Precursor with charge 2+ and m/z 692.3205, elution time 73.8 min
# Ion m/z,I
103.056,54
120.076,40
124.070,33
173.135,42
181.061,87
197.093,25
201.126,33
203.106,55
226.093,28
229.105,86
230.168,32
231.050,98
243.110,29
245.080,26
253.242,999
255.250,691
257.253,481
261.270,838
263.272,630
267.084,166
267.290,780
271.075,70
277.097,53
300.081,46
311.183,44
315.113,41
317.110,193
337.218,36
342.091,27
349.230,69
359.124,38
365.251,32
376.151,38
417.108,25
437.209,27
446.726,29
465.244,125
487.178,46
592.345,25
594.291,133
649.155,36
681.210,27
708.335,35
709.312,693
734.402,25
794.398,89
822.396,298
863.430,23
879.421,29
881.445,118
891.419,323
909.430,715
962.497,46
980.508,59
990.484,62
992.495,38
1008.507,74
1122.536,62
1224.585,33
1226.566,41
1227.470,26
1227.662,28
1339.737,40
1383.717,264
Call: (+304.21)-C(+57.02)EDLSVNQD (0.99)
Formula: C49[13C]7H91N13[15N]2O23S; Error: -3.2 ppm; Explained intensity: 29%; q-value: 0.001; Termini: one end was not made by the enzyme; Residues whose order the peaks leave open: Q8-D9
Fragment annotation:
| m/z | ion |
|---|---|
| 245.08 | y2-NH3 |
| 359.12 | y3-NH3 |
| 376.15 | y3 |
| 465.24 | b1 |
| 594.29 | b2 |
| 709.31 | b3 |
| 794.40 | a4 |
| 822.40 | b4 |
| 891.42 | b5-H2O |
| 909.43 | b5 |
| 980.51 | a6 |
| 990.48 | b6-H2O |
| 1008.51 | b6 |
| 1122.54 | b7 |

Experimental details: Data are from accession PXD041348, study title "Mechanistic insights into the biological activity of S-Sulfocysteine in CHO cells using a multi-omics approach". The specimen is from Cricetulus griseus. Conditions of this sample: run type: fraction series; strain: CHO-K1 GS; material: cells; extract: tryptic peptides, high pH reversed-phase fraction; fraction: fraction 1. Peptides were generated by digestion with trypsin. Instrument: timsTOF Pro.